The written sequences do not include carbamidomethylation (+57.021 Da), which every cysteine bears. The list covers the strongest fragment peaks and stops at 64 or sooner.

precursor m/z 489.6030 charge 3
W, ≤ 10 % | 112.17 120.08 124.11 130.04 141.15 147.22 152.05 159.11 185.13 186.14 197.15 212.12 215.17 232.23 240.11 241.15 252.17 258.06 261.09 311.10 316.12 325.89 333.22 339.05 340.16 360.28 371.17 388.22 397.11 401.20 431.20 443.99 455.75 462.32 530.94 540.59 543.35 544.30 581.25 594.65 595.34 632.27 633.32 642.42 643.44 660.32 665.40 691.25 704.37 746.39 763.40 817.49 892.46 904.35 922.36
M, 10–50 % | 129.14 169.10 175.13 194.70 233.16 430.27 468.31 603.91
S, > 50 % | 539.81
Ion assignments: 175.13 (y1), 388.22 (y3), 194.70 (y3(2+)), 763.40 (y6), 455.75 (y7(2+)), 539.81 (y9(2+)), 603.91 (y10(2+)), 261.09 (b2), 704.37 (b6), 817.49 (b7), 633.32 (y5-NH3), 468.31 (b4-H2O), 233.16 (a2)
Top hit: M(ox)LKPAFIFDGRR, almost certain, 99%
Chemical formula: C67H107N19O16S
Precursor error: +0.5 ppm
Cleavages seen: 7 of 11
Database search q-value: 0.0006
Neutral mass: 1465.787 Da
Order taken from the database: M1-L2, P4-A5, F8-D9, G10-R11

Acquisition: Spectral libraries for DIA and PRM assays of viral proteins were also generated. Proteolysis: trypsin. Data acquired on Orbitrap Fusion Lumos. The fragment scans are low resolution (about ±0.5 m/z).